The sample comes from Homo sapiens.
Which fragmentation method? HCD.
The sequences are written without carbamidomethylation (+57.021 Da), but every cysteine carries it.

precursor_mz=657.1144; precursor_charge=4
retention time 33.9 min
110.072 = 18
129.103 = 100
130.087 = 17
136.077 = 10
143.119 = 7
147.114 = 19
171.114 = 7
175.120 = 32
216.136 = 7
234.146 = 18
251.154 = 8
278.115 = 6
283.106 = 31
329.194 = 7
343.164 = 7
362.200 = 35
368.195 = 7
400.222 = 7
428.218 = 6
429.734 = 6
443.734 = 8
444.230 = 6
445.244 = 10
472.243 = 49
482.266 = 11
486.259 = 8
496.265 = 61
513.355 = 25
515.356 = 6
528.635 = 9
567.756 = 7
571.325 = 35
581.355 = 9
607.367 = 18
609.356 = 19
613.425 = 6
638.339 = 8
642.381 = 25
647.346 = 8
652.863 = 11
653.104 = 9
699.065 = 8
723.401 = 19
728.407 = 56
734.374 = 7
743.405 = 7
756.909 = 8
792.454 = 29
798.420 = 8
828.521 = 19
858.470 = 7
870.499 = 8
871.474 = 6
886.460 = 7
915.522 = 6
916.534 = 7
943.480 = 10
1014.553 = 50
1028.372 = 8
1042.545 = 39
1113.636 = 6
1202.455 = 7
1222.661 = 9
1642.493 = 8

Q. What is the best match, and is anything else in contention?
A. TRTHINYGVKGDVAVVRINSPNSK
Reliability: almost certain

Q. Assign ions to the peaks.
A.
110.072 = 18 imm(H)
129.103 = 100 y1-H2O+
130.087 = 17 y1-NH3+
136.077 = 10 imm(Y)
143.119 = 7 int(VA-CO)
147.114 = 19 y1+
171.114 = 7 int(VA)
175.120 = 32 none
216.136 = 7 y2-H2O+
234.146 = 18 y2+
251.154 = 8 int(HI)
278.115 = 6 int(NY)
283.106 = 31 none
329.194 = 7 none
343.164 = 7 int(GDVA)
362.200 = 35 b6++
368.195 = 7 none
400.222 = 7 int(VKGD)
428.218 = 6 y4-NH3+
429.734 = 6 none
443.734 = 8 b7++
444.230 = 6 none
445.244 = 10 y4+
472.243 = 49 b8++
482.266 = 11 none
486.259 = 8 none
496.265 = 61 b4+
513.355 = 25 none
515.356 = 6 none
528.635 = 9 y15+++
567.756 = 7 none
571.325 = 35 none
581.355 = 9 a5+
607.367 = 18 none
609.356 = 19 b5+
613.425 = 6 none
638.339 = 8 none
642.381 = 25 y12++
647.346 = 8 none
652.863 = 11 p-NH3++++
653.104 = 9 none
699.065 = 8 none
723.401 = 19 b6+
728.407 = 56 y14++
734.374 = 7 none
743.405 = 7 none
756.909 = 8 b14++
792.454 = 29 y15++
798.420 = 8 none
828.521 = 19 none
858.470 = 7 a7+
870.499 = 8 y17++
871.474 = 6 none
886.460 = 7 b7+
915.522 = 6 none
916.534 = 7 none
943.480 = 10 b8+
1014.553 = 50 a9+
1028.372 = 8 none
1042.545 = 39 b9+
1113.636 = 6 y10+
1202.455 = 7 none
1222.661 = 9 none
1642.493 = 8 none

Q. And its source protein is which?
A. Trifunctional enzyme subunit alpha, mitochondrial (HADHA, P40939), residues 37 to 60.

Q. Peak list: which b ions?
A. b4, b5, b6, b7, b8, b9 and b14.